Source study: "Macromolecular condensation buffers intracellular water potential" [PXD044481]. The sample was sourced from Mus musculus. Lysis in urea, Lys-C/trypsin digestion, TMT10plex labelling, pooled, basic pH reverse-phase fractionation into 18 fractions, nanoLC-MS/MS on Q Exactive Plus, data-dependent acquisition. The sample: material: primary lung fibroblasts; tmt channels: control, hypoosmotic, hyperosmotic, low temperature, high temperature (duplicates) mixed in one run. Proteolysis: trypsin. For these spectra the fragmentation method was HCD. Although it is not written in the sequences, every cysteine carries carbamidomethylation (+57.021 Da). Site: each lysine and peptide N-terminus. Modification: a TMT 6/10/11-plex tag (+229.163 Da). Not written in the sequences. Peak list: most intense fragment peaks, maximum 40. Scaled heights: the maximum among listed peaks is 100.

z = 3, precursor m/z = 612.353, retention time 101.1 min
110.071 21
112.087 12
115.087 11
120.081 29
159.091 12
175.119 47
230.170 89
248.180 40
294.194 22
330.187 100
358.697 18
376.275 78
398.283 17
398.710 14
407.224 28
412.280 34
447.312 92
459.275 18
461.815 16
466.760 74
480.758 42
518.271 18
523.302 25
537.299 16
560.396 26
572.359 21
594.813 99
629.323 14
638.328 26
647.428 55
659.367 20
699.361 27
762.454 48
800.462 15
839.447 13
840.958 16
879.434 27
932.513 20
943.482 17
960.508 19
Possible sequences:
  TRGDGPFIDSLAK, 99%
Modified residues: only the fixed ones | Theoretical neutral mass: 1834.0354 Da | Matched intensity: 66% | Bond coverage: 9 of 12 | Protein's organism: Mus musculus
Peak labels:
376.275: y1+
447.312: y2+
560.396: y3+
647.428: y4+
762.454: y5+
659.367: b4+
330.187: b4++
358.697: b5++
407.224: b6++
960.508: b7+
480.758: b7++
537.299: b8++
594.813: b9++
638.328: b10++
699.361: b5-NH3+
398.710: b6-NH3++
943.482: b7-NH3+
629.323: b10-H2O++
932.513: a7+
112.087: immonium R-NH3
120.081: immonium F
230.170: intact tag